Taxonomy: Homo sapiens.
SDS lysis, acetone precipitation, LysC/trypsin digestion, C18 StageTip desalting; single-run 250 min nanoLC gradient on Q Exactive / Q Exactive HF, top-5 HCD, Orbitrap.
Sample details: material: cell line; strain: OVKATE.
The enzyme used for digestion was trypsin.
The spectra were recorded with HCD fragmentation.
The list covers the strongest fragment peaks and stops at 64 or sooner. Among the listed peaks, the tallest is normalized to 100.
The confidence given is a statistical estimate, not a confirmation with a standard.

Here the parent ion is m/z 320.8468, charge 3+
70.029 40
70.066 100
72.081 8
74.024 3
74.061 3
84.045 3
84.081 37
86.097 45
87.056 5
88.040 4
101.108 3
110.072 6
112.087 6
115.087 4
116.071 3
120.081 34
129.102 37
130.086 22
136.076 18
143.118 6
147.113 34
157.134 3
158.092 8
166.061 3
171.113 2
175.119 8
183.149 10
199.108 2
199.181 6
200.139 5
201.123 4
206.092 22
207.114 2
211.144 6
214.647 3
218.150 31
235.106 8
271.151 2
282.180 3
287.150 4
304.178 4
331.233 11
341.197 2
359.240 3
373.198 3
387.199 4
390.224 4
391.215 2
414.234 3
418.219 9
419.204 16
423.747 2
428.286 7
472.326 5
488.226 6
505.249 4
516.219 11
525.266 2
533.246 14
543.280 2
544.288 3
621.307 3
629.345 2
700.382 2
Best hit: NFRN(+0.98)PLAK, 75%; or N(+0.98)FRNPLAK, 20%
From protein: Alpha-enolase (ENO1, P06733); Protein's organism: Homo sapiens
Fragment assignments (top candidate):
- 70.066: imm(P)
- 74.061: y1++
- 84.081: imm(K-NH3)
- 86.097: imm(L/I)
- 87.056: a1
- 101.108: imm(K)
- 112.087: imm(R-NH3)
- 120.081: imm(F)
- 129.102: y1-H2O
- 130.086: y1-NH3
- 147.113: y1
- 183.149: int PL-CO
- 200.139: y2-H2O
- 201.123: y2-NH3
- 211.144: int PL
- 214.647: y4++
- 218.150: y2
- 282.180: int PLA
- 304.178: int FR
- 331.233: y3
- 390.224: a3
- 418.219: b3
- 419.204: int FRN(+0.98)
- 423.747: y7++
- 428.286: y4
- 505.249: a4
- 516.219: b4-NH3
- 533.246: b4